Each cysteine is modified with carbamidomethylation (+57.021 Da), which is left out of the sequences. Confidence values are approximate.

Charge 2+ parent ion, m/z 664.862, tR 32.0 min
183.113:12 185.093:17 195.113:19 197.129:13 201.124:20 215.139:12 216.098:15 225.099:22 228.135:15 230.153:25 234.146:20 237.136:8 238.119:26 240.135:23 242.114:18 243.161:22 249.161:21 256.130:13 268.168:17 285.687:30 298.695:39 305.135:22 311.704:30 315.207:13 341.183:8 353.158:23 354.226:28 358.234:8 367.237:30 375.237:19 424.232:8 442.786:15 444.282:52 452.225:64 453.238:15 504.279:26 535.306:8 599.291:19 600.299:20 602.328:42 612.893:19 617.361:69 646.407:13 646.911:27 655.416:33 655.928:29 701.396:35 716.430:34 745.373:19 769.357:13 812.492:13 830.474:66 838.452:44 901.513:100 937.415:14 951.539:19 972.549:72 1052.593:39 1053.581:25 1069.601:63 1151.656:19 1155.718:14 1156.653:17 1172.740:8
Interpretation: ATSPAANVLETVR
Est. probability: 0.99
Alternatives: nothing close
PTMs: none | Explained intensity: 32% | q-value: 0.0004 | Residues the ladder does not order: A1-S3, T11-R13
Interpreted peaks:
238.119 int SPA-H2O
240.135 int PAA
242.114 b3-H2O+
256.130 int SPA
375.237 y3+
504.279 y4+
535.306 y10++
617.361 y5+
716.430 y6+
830.474 y7+
901.513 y8+
972.549 y9+
1069.601 y10+

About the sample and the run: Sample conditions: organism: Escherichia coli prey with Bdellovibrio bacteriovorus predator; strain: B. bacteriovorus HD100 Δbd0875 on E. coli S17-1; material: empty bdelloplasts enriched by Percoll gradient; genotype: predator deletion of bd0875 (MIDAS adhesin). The proteins were cleaved with trypsin. The fragmentation method was HCD, and the measurements were made on Q Exactive.